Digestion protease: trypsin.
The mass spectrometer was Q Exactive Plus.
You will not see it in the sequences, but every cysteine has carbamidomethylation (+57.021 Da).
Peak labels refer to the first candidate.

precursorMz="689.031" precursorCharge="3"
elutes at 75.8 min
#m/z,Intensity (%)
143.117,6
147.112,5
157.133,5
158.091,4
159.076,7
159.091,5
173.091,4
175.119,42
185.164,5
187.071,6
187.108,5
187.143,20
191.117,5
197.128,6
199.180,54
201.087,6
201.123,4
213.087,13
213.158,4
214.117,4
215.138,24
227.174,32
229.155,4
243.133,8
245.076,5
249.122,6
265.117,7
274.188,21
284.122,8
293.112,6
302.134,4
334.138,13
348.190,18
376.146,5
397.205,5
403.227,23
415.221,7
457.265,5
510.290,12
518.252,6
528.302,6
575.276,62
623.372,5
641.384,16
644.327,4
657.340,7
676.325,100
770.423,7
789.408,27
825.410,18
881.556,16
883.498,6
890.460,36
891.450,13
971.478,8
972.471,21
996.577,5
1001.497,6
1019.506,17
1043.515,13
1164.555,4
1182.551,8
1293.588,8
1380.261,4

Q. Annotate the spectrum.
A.
- y1 +R, 175.12
- y2 +V, 274.19
- y3 +E, 403.23
- y4 +D, 518.25
- y5 +G, 575.28
- y6 +T, 676.33
- y7 +L, 789.41
- y8 +T, 890.46
- y9 +E, 1019.51
- y10 +Y, 1182.55
- b2 +LL, 227.17
- b5 +AET, 528.30
- b6 +L, 641.38
- b8 +LE, 883.50
- y1-NH3, 158.09
- y9-H2O, 1001.50
- y10-H2O, 1164.56
- y11-H2O, 1293.59
- b5-H2O, 510.29
- b6-H2O, 623.37
- a2, 199.18
- int(TG), 159.08
- int(AE-CO), 173.09
- int(TL-CO), 187.14
- int(TL-H2O), 197.13
- int(AE), 201.09
- int(TL), 215.14
- int(LE), 243.13
- int(DE), 245.08
- int(EY-CO), 265.12
- int(AET-H2O), 284.12
- int(EY), 293.11
- int(AET), 302.13
- int(LAET), 415.22
- int(ETLL), 457.27

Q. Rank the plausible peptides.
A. {"LLAETLLEYETLTGDEVR": 0.99}

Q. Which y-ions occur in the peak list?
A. y1, y2, y3, y4, y5, y6, y7, y8, y9 and y10.